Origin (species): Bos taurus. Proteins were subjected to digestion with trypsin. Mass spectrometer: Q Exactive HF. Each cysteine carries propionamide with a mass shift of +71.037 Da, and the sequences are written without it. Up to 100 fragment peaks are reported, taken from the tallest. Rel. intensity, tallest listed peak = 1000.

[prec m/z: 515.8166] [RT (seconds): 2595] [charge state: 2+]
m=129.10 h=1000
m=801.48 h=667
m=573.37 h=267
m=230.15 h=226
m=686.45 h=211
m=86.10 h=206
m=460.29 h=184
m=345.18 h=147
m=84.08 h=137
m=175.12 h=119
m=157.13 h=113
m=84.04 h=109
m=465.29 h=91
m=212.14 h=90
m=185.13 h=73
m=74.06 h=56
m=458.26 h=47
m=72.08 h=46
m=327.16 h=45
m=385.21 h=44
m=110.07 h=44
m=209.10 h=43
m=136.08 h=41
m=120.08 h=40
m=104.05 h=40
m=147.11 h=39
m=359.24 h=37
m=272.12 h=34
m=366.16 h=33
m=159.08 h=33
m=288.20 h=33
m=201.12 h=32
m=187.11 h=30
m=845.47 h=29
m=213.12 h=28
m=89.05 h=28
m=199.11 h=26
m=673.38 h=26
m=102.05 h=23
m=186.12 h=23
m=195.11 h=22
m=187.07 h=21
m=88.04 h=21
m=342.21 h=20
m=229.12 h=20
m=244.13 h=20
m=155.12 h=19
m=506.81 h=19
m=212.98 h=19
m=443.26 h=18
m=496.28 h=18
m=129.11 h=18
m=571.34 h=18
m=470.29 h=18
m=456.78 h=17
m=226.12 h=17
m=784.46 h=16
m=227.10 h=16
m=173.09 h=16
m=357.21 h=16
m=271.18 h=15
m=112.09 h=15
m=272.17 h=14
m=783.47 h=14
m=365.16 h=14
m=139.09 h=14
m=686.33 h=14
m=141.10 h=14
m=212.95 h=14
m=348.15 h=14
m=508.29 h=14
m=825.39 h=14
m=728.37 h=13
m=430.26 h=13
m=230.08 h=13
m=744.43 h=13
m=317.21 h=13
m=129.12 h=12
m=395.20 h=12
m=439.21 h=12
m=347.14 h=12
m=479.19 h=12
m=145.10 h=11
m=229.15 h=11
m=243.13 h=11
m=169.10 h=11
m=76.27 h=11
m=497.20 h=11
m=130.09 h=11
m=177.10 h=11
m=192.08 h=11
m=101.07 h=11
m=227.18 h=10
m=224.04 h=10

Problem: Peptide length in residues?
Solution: The peptide is 9 residues long.

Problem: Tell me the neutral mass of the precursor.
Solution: It comes to 1029.619 Da, via (m/z − 1.00728) × 2.

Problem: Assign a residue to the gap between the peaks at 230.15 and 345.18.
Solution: Subtraction gives 115.03, which matches the residue mass of aspartate (D) (115.03).

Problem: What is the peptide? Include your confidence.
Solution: TKDIITAIR
Reliability: very high, 99%
Alternative assignments: n/a

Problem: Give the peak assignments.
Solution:
  175.12 y1
  288.20 y2
  359.24 y3
  460.29 y4
  573.37 y5
  686.45 y6
  801.48 y7
  465.29 y8++
  230.15 b2
  345.18 b3
  458.26 b4
  571.34 b5
  271.18 y2-NH3
  443.26 y4-NH3
  783.47 y7-H2O
  784.46 y7-NH3
  456.78 y8-NH3++
  212.14 b2-H2O
  213.12 b2-NH3
  327.16 b3-H2O
  74.06 a1
  430.26 a4
  506.81 p-H2O++
  145.10 int TA-CO
  157.13 int AI-CO
  173.09 int TA
  185.13 int AI
  201.12 int DI-CO
  227.18 int II
  229.12 int DI
  244.13 int KD
  357.21 int KDI
  84.08 imm(K-NH3)
  86.10 imm(L/I)
  88.04 imm(D)
  112.09 imm(R-NH3)
  129.11 imm(R)